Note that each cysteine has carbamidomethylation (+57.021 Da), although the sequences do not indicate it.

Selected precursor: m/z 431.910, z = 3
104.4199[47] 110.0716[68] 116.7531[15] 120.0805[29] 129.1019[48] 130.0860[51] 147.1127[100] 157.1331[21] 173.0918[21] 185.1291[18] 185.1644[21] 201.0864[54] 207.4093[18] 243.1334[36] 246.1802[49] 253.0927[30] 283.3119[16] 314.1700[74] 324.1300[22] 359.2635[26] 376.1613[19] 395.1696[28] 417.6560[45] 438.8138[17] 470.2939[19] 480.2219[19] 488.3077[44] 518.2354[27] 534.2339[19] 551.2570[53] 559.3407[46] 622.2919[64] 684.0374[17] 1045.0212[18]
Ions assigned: 147.11 (y1 +K) | 246.18 (y2 +V) | 359.26 (y3 +L) | 488.31 (y4 +E) | 559.34 (y5 +A) | 480.22 (b4) | 551.26 (b5 +A) | 622.29 (b6 +A) | 129.10 (y1-H2O) | 130.09 (y1-NH3) | 470.29 (y4-H2O) | 534.23 (b5-NH3) | 157.13 (int AL-CO) | 173.09 (int AE-CO) | 185.13 (int AL) | 201.09 (int AE) | 243.13 (int EL) | 253.09 (int HD) | 314.17 (int LAE) | 324.13 (int HDA) | 395.17 (int HDAA) | 110.07 (Imm-H)
Candidate sequences:
- NLHDAALAELVK (confidence 99%)
Chemical formula: C57H96N16O18 | Cleavages seen: 8 of 11 | Source protein: Aspartate--tRNA(Asp/Asn) ligase (aspS, Q7WR42) | Order not shown by the fragments: N1-D4

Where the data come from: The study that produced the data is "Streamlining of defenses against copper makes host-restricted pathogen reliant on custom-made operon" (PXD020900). Sample origin: Bordetella bronchiseptica. Proteins were digested with trypsin. Spectrometer: Q Exactive.